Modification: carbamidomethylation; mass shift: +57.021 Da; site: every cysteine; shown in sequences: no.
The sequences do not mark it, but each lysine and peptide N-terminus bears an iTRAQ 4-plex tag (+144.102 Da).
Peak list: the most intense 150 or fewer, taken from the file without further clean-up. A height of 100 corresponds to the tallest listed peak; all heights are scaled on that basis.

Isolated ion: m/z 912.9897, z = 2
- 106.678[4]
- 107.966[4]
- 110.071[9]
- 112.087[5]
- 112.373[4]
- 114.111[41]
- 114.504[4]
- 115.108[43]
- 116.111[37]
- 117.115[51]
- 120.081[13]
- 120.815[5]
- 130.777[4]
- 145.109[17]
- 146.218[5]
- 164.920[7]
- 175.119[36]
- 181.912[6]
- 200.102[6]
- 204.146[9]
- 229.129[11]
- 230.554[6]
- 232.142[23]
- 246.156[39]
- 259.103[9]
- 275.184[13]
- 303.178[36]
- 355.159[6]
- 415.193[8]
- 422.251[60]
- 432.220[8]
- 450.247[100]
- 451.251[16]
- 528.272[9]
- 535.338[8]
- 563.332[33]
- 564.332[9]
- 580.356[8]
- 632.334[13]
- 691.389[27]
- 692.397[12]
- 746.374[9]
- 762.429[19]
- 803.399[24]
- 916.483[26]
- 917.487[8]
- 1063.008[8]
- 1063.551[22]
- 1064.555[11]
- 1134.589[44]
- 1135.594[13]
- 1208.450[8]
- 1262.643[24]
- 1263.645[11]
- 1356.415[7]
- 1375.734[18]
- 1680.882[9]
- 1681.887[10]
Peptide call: SAFLQAFLGNSLGEAR (99%)
Mods: only the fixed ones
Molecular formula: C79[13C]3H129N22[15N]O24
Explained intensity: 89%
Bond coverage: 13 of 15
Order taken from the database: S11-L12, G13-E14
Peak labels: 450.247 b3, 422.251 a3, 117.115 tag reporter, 1134.589 y11, 115.108 tag reporter, 114.111 tag reporter, 246.156 y2, 116.111 tag reporter, 175.119 y1, 303.178 b2, 563.332 b4, 691.389 b5, 916.483 y9, 1262.643 y12, 803.399 y8, 232.142 b1, 1063.551 y10, 762.429 b6, 1375.734 y13, 145.109 intact tag, 451.251 b3 isotope, 120.081 imm. F, 632.334 y6, 1135.594 y11 isotope, 275.184 a2, 692.397 b5 isotope, 1263.645 y12 isotope, 1064.555 y10 isotope, 229.129 y2-NH3, 259.103 int(GNS), 528.272 y5-NH3, 564.332 b4 isotope, 204.146 a1, 746.374 y7, 535.338 a4, 917.487 y9 isotope, 415.193 y4-NH3, 432.220 y4, 200.102 int(QA), 112.087 imm. R-NH3

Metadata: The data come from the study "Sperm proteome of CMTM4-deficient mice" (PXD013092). In terms of species, the sample is from Mus musculus. Experimental condition: material: sperm; itraq mix: Cmtm4 knockout and wild type. Digestion: trypsin. Run on Q Exactive.